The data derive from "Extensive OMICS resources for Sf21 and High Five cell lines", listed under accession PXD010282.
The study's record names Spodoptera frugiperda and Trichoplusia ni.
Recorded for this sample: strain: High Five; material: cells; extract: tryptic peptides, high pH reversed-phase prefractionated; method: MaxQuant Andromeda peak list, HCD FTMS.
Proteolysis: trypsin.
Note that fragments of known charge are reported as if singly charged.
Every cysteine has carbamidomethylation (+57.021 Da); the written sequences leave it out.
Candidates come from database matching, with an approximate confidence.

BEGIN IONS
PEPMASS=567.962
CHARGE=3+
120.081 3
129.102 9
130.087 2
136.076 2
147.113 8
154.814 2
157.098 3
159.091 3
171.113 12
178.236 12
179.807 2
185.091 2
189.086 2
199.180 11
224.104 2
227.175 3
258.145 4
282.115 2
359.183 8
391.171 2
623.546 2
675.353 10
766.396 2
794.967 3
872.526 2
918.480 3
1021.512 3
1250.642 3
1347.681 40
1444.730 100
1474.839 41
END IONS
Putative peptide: IGSPPNDDLEKEFLK (fairly confident)
Mods: none | Chemical formula: C76H120N18O26 | Monoisotopic mass: 1700.8621 Da | Matched intensity: 60% | Residues the ladder does not order: I1-G2, P5-L14
What each peak is: y(1) = 147.113 | y(11) = 1347.681 | y(12) = 1444.730 | b(2) = 171.113 | b(3) = 258.145 | y(1)-H2O = 129.102 | y(1)-NH3 = 130.087 | SP-CO internal = 157.098 | SP internal = 185.091 | immonium F = 120.081